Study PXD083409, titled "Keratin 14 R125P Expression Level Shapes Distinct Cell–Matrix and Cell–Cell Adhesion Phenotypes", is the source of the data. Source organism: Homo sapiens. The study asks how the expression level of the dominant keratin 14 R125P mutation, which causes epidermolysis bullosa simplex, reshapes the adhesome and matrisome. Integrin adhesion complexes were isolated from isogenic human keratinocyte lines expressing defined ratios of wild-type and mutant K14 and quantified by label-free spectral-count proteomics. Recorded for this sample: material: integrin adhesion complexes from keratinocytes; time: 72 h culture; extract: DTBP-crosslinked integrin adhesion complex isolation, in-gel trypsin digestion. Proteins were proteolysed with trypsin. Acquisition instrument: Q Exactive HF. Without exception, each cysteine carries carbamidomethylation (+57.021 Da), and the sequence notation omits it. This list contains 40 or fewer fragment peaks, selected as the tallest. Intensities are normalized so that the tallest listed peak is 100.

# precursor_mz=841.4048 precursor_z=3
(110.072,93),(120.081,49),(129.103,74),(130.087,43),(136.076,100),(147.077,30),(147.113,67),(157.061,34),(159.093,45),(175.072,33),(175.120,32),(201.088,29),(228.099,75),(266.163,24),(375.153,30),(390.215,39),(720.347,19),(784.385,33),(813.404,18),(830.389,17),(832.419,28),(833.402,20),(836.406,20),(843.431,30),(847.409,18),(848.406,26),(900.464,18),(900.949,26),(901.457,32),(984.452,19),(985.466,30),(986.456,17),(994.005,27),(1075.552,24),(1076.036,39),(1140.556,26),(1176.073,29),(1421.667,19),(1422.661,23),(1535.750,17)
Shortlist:
  SSAEYSVHKITSTFHQDVDGWK (confidence 90%)
Modifications: none | Formula: C112H164N30O37 | Share of listed intensity explained: 57% | Bonds covered: 5 of 21 | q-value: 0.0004 | Organism: Homo sapiens | Order taken from the database: A3-E4, Y5-F14, H15-D19, G20-W21
Fragment matches:
y1 +K 147.113
y3 +GW 390.215
y8 984.452
b2 +SS 175.072
b4 +AE 375.153
y1-H2O 129.103
y1-NH3 130.087
b2-H2O 157.061
b3-H2O 228.099
a2 147.077
internal AE 201.088
internal HK 266.163
imm. H 110.072
imm. F 120.081
imm. Y 136.076
imm. W 159.093